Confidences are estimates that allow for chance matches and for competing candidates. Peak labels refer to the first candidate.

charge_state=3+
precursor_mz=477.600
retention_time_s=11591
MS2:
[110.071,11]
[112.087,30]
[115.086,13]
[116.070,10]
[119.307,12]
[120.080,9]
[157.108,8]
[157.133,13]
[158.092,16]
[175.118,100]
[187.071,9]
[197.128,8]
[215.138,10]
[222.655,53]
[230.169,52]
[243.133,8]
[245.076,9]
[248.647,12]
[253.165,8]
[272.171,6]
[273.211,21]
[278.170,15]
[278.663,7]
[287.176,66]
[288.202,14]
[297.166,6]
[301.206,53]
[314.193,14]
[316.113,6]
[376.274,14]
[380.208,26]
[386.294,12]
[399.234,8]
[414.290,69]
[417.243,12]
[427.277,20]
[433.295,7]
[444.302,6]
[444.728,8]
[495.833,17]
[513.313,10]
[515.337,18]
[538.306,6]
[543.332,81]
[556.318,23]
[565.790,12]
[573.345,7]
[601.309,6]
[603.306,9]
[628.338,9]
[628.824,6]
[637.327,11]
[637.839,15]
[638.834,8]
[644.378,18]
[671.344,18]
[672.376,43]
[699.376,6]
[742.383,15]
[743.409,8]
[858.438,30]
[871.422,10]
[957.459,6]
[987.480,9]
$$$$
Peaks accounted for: 175.118 is y1 +R, 444.302 is y3 +LR, 222.655 is y3^2+, 573.345 is y4 +E, 287.176 is y4^2+, 380.208 is y6^2+ +AD, 444.728 is y7^2+ +E, 565.790 is y9^2+ +LE, 301.206 is b1 +(tmt)-A, 414.290 is b2 +L, 543.332 is b3 +E, 672.376 is b4 +E, 743.409 is b5 +A, 858.438 is b6 +D, 987.480 is b7 +E, 157.108 is y1-H2O, 158.092 is y1-NH3, 314.193 is y2-NH3, 427.277 is y3-NH3, 556.318 is y4-NH3, 278.170 is y4-H2O^2+, 278.663 is y4-NH3^2+, 671.344 is y5-NH3, 742.383 is y6-NH3, 871.422 is y7-NH3, 273.211 is a1, 386.294 is a2, 515.337 is a3, 644.378 is a4, 187.071 is internal AD, 215.138 is internal LE-CO, 243.133 is internal LE, 245.076 is internal DE, 316.113 is internal EAD, 399.234 is internal ELR, 112.087 is Imm-R-NH3, 230.169 is intact tag
Possible sequences:
  (tmt)-ALEEADELRR (99%)
Elemental formula: C57[13C]4H104N17[15N]O21; Share of listed intensity explained: 78%; Cleavages seen: 8 of 9; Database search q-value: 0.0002; From protein: Trichohyalin-plectin-homology domain-containing protein (CHLRE_02g078550v5, A0A2K3E0E3); Location: 203-212; Taxon: Chlamydomonas reinhardtii; Measured neutral mass: 1429.778 Da; Residues the ladder does not order: L8-R9

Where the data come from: The sample under study is from Chlamydomonas reinhardtii. Sample conditions: method: TMT 6-plex, Q Exactive Plus. The protease here was trypsin. The method of fragmentation was HCD.